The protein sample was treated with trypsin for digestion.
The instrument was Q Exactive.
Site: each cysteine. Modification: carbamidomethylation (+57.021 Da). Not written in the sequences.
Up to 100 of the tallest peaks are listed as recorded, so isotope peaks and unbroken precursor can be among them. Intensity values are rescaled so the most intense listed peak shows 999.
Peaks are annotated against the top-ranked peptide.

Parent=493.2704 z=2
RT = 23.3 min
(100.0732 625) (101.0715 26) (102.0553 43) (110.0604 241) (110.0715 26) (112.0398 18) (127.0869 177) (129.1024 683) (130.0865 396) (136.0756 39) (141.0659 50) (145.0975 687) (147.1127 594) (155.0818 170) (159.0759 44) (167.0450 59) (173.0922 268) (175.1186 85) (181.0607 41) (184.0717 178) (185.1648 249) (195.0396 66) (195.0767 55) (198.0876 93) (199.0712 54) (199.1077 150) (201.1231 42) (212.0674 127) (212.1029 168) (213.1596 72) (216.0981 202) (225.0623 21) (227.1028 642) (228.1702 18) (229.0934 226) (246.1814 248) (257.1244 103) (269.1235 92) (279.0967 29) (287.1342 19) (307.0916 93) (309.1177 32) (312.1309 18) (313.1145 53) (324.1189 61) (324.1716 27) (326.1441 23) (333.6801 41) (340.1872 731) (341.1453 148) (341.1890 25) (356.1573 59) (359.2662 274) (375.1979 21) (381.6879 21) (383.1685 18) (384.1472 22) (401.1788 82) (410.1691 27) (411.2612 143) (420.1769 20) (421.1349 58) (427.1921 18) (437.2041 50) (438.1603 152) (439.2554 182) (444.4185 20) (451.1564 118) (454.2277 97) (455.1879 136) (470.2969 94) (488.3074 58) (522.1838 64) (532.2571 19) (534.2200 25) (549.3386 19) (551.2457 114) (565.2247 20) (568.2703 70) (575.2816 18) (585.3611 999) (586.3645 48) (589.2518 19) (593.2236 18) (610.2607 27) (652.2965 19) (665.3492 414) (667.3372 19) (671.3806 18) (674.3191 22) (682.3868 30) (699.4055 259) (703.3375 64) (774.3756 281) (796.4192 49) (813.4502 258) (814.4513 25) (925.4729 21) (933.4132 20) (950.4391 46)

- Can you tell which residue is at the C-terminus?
  Lysine, i.e. K.

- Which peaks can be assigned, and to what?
    102.0553 immonium E
  129.1024 y1-H2O
  130.0865 y1-NH3
  145.0975 a2
  147.1127 y1
  155.0818 b2-H2O
  173.0922 b2
  228.1702 y2-H2O
  246.1814 y2
  269.1235 b3-H2O
  287.1342 b3
  326.1441 internal NNP
  340.1872 internal PEL
  341.1453 internal NPE
  341.1890 internal PEL isotope
  359.2662 y3
  383.1685 b4-H2O
  384.1472 b4-NH3
  401.1788 b4
  427.1921 internal TNNP
  439.2554 internal PELV
  454.2277 internal NPEL
  455.1879 internal NNPE
  470.2969 y4-H2O
  488.3074 y4
  585.3611 y5
  586.3645 y5 isotope
  699.4055 y6
  796.4192 y7-NH3
  813.4502 y7
  814.4513 y7 isotope

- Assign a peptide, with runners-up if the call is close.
  ATNNPELVK [almost certain]

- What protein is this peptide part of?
  Urocanate reductase (FUT82_06015, A0AAE6ISU1, Treponema phagedenis), residues 248 to 256 (shared; other genes: 1).

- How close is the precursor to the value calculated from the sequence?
  Against the calculated m/z of 493.2693, the error is +2.3 ppm.

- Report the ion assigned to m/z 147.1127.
  The peak at m/z 147.1127 is the ion y1, which here means the last residue (K), charge 1+.

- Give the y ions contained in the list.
  y1, y2, y3, y4, y5, y6 and y7.